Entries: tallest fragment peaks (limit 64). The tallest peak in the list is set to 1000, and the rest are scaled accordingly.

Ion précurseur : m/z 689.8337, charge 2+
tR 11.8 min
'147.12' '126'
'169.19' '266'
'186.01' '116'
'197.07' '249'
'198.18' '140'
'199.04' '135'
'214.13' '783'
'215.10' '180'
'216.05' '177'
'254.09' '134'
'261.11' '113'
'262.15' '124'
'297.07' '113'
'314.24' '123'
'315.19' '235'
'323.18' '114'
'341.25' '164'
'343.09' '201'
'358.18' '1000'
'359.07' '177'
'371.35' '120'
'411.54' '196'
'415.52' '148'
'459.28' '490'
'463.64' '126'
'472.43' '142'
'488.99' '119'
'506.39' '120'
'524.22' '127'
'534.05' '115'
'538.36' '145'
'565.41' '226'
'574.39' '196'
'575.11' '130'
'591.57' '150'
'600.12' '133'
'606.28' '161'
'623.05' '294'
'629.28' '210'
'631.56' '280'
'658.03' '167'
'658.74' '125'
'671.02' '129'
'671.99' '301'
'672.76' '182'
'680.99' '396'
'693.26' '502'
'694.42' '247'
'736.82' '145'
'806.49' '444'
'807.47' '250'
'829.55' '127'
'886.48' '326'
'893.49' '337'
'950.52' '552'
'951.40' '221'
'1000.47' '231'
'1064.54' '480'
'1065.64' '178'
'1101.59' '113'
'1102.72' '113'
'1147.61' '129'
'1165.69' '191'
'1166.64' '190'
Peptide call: VNTNGSLSM[+15.9949]TPNK
Confidence: 99%
Modifications: oxidation on M9
Molecular formula: C55H95N17O22S
Calculated mass: 1377.6558 Da
Cleavages seen: 11 of 12
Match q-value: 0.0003
Protein: HYR domain-containing protein (Ccel_3197, B8I0G1)
Location: 399-411
Species: Ruminiclostridium cellulolyticum
Neutral mass: 1377.653 Da
Stretches of unproven order: V1-N2
Assigned peaks: 147.12 y1, 197.07 b2-NH3, 214.13 b2, 261.11 y2, 315.19 b3, 341.25 y3-NH3, 358.18 y3, 359.07 y3 isotope, 459.28 y4, 606.28 y5, 680.99 prec-H2O++, 693.26 y6, 694.42 y6 isotope, 806.49 y7, 807.47 y7 isotope, 893.49 y8, 950.52 y9, 951.40 y9 isotope, 1064.54 y10, 1065.64 y10 isotope, 1101.59 b11-NH3, 1165.69 y11

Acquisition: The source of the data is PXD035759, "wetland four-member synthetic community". Sample details: organism: Ruminiclostridium cellulolyticum + Desulfovibrio vulgaris + Methanospirillum hungatei + Methanosaeta concilii; strain: H10 + Hildenborough + JF-1 + GP6; material: cells (quad-culture cell pellet); medium: modified VM medium with 10 g/L cellulose. The sample was digested using trypsin. Fragmentation was carried out by HCD, with LTQ Orbitrap Elite as the instrument. Fragment masses are of low resolution, good to about 0.5 m/z.